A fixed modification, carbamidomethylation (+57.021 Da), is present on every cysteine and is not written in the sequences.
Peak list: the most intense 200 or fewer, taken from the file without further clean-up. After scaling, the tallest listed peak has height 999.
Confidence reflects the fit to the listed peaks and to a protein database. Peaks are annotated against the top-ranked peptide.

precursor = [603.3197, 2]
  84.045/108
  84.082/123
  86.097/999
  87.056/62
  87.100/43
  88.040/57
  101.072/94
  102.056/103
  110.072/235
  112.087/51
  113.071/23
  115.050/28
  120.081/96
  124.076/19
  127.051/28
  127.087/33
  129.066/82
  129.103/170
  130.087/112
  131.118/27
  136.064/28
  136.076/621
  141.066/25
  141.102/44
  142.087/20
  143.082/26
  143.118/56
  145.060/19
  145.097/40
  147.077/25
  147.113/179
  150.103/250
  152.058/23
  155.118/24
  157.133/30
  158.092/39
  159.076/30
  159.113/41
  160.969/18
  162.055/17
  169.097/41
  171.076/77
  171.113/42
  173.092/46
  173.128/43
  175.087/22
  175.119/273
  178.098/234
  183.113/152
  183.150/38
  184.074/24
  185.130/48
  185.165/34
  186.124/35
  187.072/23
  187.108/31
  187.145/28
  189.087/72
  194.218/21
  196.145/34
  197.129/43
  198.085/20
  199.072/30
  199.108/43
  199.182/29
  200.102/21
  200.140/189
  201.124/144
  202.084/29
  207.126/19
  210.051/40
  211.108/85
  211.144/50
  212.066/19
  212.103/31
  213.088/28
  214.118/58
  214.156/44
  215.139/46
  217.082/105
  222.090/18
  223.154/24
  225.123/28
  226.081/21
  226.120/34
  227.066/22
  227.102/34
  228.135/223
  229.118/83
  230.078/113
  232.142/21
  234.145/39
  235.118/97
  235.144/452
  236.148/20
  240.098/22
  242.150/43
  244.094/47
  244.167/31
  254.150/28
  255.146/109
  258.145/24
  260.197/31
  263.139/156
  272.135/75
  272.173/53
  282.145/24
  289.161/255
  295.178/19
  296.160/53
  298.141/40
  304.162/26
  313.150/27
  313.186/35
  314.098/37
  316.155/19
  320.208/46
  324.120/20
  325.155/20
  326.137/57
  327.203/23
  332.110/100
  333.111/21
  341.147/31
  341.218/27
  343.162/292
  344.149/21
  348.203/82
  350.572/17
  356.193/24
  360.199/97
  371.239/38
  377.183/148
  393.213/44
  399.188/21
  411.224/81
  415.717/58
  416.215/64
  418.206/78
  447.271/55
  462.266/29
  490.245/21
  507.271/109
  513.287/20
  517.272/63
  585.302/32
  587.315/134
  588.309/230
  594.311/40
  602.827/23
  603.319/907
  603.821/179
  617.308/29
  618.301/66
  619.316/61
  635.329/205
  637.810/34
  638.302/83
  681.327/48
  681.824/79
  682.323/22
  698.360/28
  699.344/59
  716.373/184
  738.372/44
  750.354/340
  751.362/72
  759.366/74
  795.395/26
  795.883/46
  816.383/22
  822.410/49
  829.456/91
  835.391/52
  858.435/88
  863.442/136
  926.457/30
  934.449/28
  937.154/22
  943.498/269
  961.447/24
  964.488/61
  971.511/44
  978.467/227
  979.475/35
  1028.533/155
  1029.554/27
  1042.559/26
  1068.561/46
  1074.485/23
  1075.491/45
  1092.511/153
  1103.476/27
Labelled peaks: 84.045 = E-H2O immonium, 86.097 = L/I immonium, 87.056 = N immonium, 87.100 = L/I immonium+i, 101.072 = Q immonium, 102.056 = E immonium, 112.087 = R-NH3 immonium, 136.076 = Y immonium, 158.092 = y1-NH3, 175.119 = y1, 235.144 = a2, 236.148 = a2+i, 263.139 = b2, 272.135 = y2-NH3, 289.161 = y2, 313.186 = int(LQA), 327.203 = int(VNL), 356.193 = int(NLQ), 377.183 = b3, 418.206 = y3, 517.272 = y4, 588.309 = y5, 594.311 = prec-H2O^2, 603.319 = prec^2, 603.821 = prec^2+i, 698.360 = y6-H2O, 699.344 = y6-NH3, 716.373 = y6, 829.456 = y7, 943.498 = y8, 1042.559 = y9
Leading candidate: YVNLQAVENR
Match confidence: high, 99%
Formula: C52H84N16O17; Calculated monoisotopic mass: 1204.6200 Da; Mass error: +4.0 ppm; Share of listed intensity explained: 38%; Cleavages seen: 9 of 9; Measured neutral mass: 1204.625 Da; Order not shown by the fragments: none
Looks chimeric with: INDIDQFANR (2+, m/z 603.30): 228.135 = b2, 343.162 = b3, 360.199 = y3, 507.271 = y4, 635.329 = y5, 750.354 = y6, 863.442 = y7, 978.467 = y8, 1092.511 = y9

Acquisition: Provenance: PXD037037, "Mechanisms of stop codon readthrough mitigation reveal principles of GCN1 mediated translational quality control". Organisms in this study: Caenorhabditis elegans and Homo sapiens. The enzyme used for digestion was trypsin. The mass spectrometer used was Q Exactive HF, with HCD as the fragmentation method.